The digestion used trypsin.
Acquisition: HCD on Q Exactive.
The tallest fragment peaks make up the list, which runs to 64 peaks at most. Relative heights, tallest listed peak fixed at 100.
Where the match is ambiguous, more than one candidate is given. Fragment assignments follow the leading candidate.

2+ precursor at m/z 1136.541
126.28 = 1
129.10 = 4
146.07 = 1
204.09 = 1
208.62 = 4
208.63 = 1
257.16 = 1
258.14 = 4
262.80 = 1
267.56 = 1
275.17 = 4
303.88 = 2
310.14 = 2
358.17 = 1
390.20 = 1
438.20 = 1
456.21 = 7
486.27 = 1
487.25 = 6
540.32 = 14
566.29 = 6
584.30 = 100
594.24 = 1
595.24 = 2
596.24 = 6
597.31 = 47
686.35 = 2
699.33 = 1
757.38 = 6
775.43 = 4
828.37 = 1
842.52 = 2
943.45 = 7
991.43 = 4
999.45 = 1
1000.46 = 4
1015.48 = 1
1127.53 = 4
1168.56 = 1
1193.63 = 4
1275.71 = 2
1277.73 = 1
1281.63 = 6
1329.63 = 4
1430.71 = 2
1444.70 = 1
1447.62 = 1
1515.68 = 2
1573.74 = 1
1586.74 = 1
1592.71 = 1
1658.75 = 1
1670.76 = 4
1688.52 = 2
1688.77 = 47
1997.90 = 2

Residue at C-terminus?
Lysine [K].

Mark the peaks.
y2+	275.17
y3+	390.20
y4+	487.25
y5+	584.30
y6+	699.33
y7+	828.37
y8+	991.43
y12+	1329.63
y14+	1515.68
y15+	1586.74
y19++	1015.48
b3+	358.17
b4+	486.27
b6+	686.35
b7+	757.38
b9+	943.45
b10+	1000.46
b12+	1168.56
b13+	1281.63
b14+	1444.70
b15+	1573.74
b16+	1688.77
b19+	1997.90
b19++	999.45
y1-H2O+	129.10
y2-H2O+	257.16
y2-NH3+	258.14
y5-H2O+	566.29
b16-H2O+	1670.76
parent-H2O++	1127.53
DPP internal	310.14
PPDQ internal	438.20

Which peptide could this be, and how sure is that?
KNDKEAAGEGPALYEDPPDQK
Chance of being right: 99%
Other possibilities: nothing close

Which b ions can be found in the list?
b3, b4, b6, b7, b9, b10, b12, b13, b14, b15, b16 and b19.

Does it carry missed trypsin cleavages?
Yes; the enzyme missed 2, after K1 and K4.